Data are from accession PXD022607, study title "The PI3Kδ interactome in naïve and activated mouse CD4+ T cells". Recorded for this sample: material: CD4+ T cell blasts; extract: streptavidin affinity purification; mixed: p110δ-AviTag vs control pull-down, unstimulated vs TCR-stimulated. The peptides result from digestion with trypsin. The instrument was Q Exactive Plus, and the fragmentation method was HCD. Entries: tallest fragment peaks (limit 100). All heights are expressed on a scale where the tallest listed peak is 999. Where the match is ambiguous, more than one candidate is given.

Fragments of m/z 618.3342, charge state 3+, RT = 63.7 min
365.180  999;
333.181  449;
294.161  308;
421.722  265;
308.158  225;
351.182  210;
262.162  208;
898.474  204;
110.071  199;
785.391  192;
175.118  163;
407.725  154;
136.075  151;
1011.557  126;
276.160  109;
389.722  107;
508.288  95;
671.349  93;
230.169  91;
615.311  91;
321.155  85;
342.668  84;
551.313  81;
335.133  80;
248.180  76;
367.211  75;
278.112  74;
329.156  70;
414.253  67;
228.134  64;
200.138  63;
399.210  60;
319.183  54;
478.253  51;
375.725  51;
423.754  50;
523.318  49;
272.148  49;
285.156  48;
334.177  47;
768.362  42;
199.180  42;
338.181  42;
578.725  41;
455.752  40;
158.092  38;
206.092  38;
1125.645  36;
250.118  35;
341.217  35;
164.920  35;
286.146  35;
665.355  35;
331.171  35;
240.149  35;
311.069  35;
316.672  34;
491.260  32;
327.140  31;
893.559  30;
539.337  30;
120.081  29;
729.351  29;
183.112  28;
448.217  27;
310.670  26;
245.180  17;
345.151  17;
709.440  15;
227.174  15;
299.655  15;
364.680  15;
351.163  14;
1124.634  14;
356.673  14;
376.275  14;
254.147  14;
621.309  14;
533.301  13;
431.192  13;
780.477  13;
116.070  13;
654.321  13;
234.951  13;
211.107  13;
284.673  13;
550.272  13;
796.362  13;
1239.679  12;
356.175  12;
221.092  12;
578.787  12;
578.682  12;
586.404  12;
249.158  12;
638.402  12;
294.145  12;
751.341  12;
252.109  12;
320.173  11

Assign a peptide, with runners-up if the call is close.
(tmt)-M(ox)THNLLLNYGLYR
Probability: 99%

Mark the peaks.
mz,ion
175.118,y1 +R
338.181,y2 +Y
508.288,y4 +GL
671.349,y5 +Y
785.391,y6 +N
898.474,y7 +L
1011.557,y8 +L
1124.634,y9 +L
478.253,b2 +(tmt)-M(ox)T
615.311,b3 +H
308.158,b3 2+
729.351,b4 +N
365.180,b4 2+
421.722,b5 2+ +L
158.092,y1-NH3
320.173,y2-H2O
321.155,y2-NH3
491.260,y4-NH3
654.321,y5-NH3
768.362,y6-NH3
414.253,b2-CH4SO
551.313,b3-CH4SO
665.355,b4-CH4SO
356.175,b4-H2O 2+
199.180,LL-CO internal
200.138,NL-CO internal
221.092,YG internal
227.174,LL internal
228.134,NL internal
250.118,NY-CO internal
252.109,HN internal
278.112,NY internal
334.177,YGL internal
335.133,NYG internal
341.217,NLL internal
448.217,LNYG internal
110.071,imm(H)
136.075,imm(Y)
230.169,tag ion

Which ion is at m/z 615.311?
m/z 615.311 is labelled b3, which refers to the first 3 residues (MTH), charge 1+.

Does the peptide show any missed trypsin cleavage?
Missed sites: 0.

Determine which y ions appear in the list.
y1, y2, y4, y5, y6, y7, y8 and y9.